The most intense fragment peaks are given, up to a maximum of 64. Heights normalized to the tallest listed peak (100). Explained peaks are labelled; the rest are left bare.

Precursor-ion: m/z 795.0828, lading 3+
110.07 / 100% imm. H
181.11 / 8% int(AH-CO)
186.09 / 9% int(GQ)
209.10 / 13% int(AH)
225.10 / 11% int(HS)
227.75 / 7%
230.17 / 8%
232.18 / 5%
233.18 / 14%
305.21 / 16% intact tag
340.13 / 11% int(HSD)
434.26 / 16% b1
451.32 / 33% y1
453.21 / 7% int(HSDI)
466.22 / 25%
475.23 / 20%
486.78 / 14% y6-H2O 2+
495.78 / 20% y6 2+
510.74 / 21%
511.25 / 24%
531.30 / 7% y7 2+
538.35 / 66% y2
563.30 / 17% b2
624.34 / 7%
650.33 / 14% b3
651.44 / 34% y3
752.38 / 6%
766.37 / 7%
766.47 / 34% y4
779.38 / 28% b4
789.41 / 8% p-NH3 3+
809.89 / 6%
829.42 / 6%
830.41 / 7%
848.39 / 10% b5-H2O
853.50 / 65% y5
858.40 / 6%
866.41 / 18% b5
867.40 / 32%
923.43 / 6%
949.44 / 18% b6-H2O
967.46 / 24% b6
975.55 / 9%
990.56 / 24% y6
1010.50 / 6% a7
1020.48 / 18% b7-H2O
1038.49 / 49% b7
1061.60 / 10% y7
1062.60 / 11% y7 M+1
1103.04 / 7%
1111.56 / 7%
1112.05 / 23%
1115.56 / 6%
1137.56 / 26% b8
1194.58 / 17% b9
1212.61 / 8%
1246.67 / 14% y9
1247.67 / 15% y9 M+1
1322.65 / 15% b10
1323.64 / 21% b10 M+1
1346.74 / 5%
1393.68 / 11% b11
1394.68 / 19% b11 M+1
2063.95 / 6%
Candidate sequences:
  [+304.2071]-EESESTAVGQAHSDISK[+304.2071] (prob. 99%)
Theoretical neutral mass: 2382.2160 Da
Precursor mass error: +4.4 ppm
Backbone bonds with an ion: 16 of 16
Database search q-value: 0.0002
Protein match: A-kinase anchor protein 12 (AKAP12, Q02952)
Protein's organism: Homo sapiens
Order not shown by the fragments: none

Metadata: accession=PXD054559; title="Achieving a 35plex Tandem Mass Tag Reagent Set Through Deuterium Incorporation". The origin of the sample is Homo sapiens. Conditions of this sample: material: cells. Digested with trypsin. Precursor fragmentation: HCD.